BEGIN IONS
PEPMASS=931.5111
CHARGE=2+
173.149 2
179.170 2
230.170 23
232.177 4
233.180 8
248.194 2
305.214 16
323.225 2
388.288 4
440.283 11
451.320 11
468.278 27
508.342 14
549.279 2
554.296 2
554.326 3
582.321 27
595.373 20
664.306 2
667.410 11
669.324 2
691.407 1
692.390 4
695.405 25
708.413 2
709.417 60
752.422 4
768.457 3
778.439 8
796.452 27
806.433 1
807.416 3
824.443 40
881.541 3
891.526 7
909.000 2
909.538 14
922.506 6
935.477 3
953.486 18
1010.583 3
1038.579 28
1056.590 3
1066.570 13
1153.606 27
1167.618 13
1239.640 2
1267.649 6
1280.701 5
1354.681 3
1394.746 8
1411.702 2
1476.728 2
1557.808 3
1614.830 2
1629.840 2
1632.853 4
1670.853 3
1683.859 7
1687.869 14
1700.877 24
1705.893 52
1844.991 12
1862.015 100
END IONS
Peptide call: [TMTpro]-YNLTLEN[Deamidated]NSGK[TMTpro]
Confidence: near certain, 99%
PTMs: a TMTpro tag on the N-terminus, deamidation on N7 and a TMTpro tag on K11 | Formula: C69[13C]14H134N16[15N]4O27 | Calculated monoisotopic mass: 1861.0078 Da | Precursor error: -0.1 ppm | Intensity explained: 75% | Bond coverage: 10 of 10 | Protein: Titin (TTN, A0A9F5I8Y1) | Location: 24469-24479 | Precursor neutral mass: 1861.008 Da
Peak assignments: 305.214 whole tag, 440.283 a1+, 451.320 y1+, 468.278 b1+, 508.342 y2+, 554.326 a2+, 582.321 b2+, 595.373 y3+, 667.410 a3+, 691.407 y4-H2O+, 692.390 y4-NH3+, 695.405 b3+, 709.417 y4+, 768.457 a4+, 778.439 b4-H2O+, 796.452 b4+, 806.433 y5-H2O+, 807.416 y5-NH3+, 824.443 y5+, 881.541 a5+, 891.526 b5-H2O+, 909.538 b5+, 922.506 precursor-H2O++, 935.477 y6-H2O+, 953.486 y6+, 1010.583 a6+, 1038.579 b6+, 1066.570 y7+, 1153.606 b7+, 1167.618 y8+, 1267.649 b8+, 1280.701 y9+, 1354.681 b9+, 1394.746 y10+, 1411.702 b10+, 1862.015 precursor+

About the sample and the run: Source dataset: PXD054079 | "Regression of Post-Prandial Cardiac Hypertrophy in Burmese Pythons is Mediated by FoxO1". Sample from Python bivittatus. Digestion enzyme: trypsin. Source instrument: Q Exactive HF-X. The software merged each recognised isotope cluster into one peak at charge 1.